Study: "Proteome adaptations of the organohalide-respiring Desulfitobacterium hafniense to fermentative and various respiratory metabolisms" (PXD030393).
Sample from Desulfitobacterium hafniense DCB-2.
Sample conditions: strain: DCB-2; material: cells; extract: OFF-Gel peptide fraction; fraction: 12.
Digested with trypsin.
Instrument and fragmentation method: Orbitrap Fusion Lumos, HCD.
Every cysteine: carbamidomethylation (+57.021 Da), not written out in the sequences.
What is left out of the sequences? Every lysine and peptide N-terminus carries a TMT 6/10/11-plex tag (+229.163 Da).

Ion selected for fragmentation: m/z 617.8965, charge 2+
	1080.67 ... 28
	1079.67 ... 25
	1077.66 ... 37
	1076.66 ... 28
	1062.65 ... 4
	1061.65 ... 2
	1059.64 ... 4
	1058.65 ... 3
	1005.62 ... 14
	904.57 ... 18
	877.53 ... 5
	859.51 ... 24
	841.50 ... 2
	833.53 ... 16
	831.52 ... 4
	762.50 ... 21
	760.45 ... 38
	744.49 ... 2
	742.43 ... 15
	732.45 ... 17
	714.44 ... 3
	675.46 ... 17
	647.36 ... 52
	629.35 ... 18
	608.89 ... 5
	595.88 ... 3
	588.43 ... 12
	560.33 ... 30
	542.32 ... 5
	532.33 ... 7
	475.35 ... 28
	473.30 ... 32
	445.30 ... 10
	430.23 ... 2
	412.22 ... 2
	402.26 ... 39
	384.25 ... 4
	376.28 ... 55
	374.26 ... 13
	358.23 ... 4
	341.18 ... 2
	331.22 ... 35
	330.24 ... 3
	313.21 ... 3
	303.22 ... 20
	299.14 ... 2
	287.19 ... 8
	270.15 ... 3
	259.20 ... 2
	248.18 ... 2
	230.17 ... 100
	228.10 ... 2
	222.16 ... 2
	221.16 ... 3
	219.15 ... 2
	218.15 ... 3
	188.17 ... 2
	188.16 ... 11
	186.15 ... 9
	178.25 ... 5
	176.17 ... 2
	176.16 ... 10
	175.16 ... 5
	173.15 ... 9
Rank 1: TAASSLVK [99%]
Modified residues: only the fixed ones
Explained intensity: 71%
Backbone bonds with an ion: 7 of 7
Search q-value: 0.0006
Cleavage: one end was not made by the enzyme
Peak assignments:
	1080.67 ... 28 = unknown
	1079.67 ... 25 = unknown
	1077.66 ... 37 = unknown
	1076.66 ... 28 = unknown
	1062.65 ... 4 = unknown
	1061.65 ... 2 = unknown
	1059.64 ... 4 = unknown
	1058.65 ... 3 = unknown
	1005.62 ... 14 = unknown
	904.57 ... 18 = y7
	877.53 ... 5 = unknown
	859.51 ... 24 = b7
	841.50 ... 2 = b7-18
	833.53 ... 16 = y6
	831.52 ... 4 = a7
	762.50 ... 21 = y5
	760.45 ... 38 = b6
	744.49 ... 2 = y5-18
	742.43 ... 15 = b6-18
	732.45 ... 17 = a6
	714.44 ... 3 = unknown
	675.46 ... 17 = y4
	647.36 ... 52 = b5
	629.35 ... 18 = b5-18
	608.89 ... 5 = prec-18^2+
	595.88 ... 3 = unknown
	588.43 ... 12 = y3
	560.33 ... 30 = b4
	542.32 ... 5 = b4-18
	532.33 ... 7 = a4
	475.35 ... 28 = y2
	473.30 ... 32 = b3
	445.30 ... 10 = a3
	430.23 ... 2 = unknown
	412.22 ... 2 = unknown
	402.26 ... 39 = b2
	384.25 ... 4 = b2-18
	376.28 ... 55 = y1
	374.26 ... 13 = a2
	358.23 ... 4 = unknown
	341.18 ... 2 = unknown
	331.22 ... 35 = b1
	330.24 ... 3 = unknown
	313.21 ... 3 = unknown
	303.22 ... 20 = a1
	299.14 ... 2 = unknown
	287.19 ... 8 = unknown
	270.15 ... 3 = unknown
	259.20 ... 2 = unknown
	248.18 ... 2 = unknown
	230.17 ... 100 = cleaved tag
	228.10 ... 2 = unknown
	222.16 ... 2 = unknown
	221.16 ... 3 = unknown
	219.15 ... 2 = unknown
	218.15 ... 3 = unknown
	188.17 ... 2 = unknown
	188.16 ... 11 = unknown
	186.15 ... 9 = unknown
	178.25 ... 5 = unknown
	176.17 ... 2 = unknown
	176.16 ... 10 = unknown
	175.16 ... 5 = unknown
	173.15 ... 9 = unknown